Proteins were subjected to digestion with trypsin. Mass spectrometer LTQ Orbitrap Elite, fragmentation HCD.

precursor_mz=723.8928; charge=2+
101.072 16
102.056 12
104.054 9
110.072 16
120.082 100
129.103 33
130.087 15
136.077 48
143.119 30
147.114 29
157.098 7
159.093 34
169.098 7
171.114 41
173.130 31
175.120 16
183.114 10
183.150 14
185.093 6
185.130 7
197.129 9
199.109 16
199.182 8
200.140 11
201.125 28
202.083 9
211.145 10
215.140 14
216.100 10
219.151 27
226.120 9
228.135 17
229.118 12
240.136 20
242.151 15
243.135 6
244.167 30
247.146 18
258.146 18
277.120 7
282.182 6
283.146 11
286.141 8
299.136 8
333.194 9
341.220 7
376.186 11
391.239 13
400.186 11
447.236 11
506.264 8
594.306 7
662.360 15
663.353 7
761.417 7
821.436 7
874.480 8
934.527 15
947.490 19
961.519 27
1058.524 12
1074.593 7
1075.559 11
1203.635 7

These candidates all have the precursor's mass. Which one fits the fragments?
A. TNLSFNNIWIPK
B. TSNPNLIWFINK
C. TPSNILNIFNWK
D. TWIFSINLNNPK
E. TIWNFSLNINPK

Result: C, TPSNILNIFNWK. Ion matches (b and y): 4 for A, 2 for B, 9 for C, 3 for D and 4 for E.

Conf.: 99%
Explained peaks: 120.082 = imm F | 129.103 = y1-H2O | 130.087 = y1-NH3 | 147.114 = y1 | 159.093 = imm W | 171.114 = a2 | 199.109 = b2 | 258.146 = a3 | 286.141 = b3 | 299.136 = internal-PSN | 333.194 = y2 | 341.220 = internal-NIL | 400.186 = b4 | 447.236 = y3 | 594.306 = y4 | 821.436 = y6 | 934.527 = y7
Probable co-eluting peptide: GISIQGEVGVDFPK, 2+, precursor 723.39. Ions: 244.167 = y2 | 391.239 = y3 | 506.264 = y4 | 662.360 = y6 | 947.490 = y9